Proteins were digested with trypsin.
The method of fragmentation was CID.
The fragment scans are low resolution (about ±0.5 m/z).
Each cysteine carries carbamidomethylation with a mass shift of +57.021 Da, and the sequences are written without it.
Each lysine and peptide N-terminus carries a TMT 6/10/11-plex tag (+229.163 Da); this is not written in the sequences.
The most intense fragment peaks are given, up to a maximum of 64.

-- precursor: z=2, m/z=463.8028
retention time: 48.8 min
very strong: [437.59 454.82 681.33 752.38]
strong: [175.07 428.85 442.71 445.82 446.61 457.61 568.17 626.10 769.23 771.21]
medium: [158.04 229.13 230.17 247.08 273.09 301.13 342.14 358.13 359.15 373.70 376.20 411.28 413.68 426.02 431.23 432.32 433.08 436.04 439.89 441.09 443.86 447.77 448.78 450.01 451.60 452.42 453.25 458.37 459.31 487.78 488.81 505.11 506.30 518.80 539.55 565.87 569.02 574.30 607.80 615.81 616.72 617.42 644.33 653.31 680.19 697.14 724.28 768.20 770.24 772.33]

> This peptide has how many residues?
It has 7 residues.

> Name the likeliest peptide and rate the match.
AGPLLAR - 95%

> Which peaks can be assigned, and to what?
454.82 precursor-18(2+)
681.33 b5
752.38 b6
568.17 b4
626.10 y6
175.07 y1
301.13 b1
569.02 b4+i
273.09 a1
342.14 y3-17
358.13 b2
158.04 y1-17